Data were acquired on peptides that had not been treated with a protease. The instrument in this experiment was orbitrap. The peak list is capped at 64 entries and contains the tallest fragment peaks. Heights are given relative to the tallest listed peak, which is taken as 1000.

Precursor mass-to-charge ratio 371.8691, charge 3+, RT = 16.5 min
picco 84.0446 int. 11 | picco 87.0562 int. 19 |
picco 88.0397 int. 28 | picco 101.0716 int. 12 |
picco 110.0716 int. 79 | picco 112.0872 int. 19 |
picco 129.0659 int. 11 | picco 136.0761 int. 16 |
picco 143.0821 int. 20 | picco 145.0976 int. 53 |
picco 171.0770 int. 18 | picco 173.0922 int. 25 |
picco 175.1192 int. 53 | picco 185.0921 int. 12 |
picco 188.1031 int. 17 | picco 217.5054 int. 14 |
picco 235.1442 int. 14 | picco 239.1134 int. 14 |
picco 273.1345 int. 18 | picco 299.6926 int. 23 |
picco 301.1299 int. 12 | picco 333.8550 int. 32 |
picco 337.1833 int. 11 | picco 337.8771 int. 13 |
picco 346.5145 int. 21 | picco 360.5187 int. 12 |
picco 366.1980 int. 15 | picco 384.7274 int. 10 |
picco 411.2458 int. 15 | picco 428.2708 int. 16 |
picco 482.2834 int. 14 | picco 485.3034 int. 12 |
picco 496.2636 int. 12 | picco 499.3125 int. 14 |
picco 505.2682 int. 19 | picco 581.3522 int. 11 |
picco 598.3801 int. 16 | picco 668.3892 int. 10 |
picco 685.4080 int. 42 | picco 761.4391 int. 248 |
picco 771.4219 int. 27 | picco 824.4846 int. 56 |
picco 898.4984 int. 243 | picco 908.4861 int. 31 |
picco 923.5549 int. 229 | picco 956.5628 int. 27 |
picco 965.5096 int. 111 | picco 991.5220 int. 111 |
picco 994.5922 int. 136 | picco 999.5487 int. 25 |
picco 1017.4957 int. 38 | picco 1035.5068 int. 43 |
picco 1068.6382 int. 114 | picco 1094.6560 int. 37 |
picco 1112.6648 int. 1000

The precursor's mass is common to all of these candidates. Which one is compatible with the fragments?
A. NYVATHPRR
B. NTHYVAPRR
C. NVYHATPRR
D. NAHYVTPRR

B, peptide NTHYVAPRR. Ion types: b and y; matched: 3 for A, 8 for B, 3 for C and 3 for D.

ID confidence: secure
Fragment annotation:
87.0562 → a1
110.0716 → immonium H
112.0872 → immonium R-NH3
136.0761 → immonium Y
175.1192 → y1
188.1031 → a2
299.6926 → y5++
333.8550 → y8+++
366.1980 → precursor-NH3+++
411.2458 → y3-NH3
428.2708 → y3
482.2834 → y4-NH3
499.3125 → y4
581.3522 → y5-NH3
598.3801 → y5
761.4391 → y6
898.4984 → y7
999.5487 → y8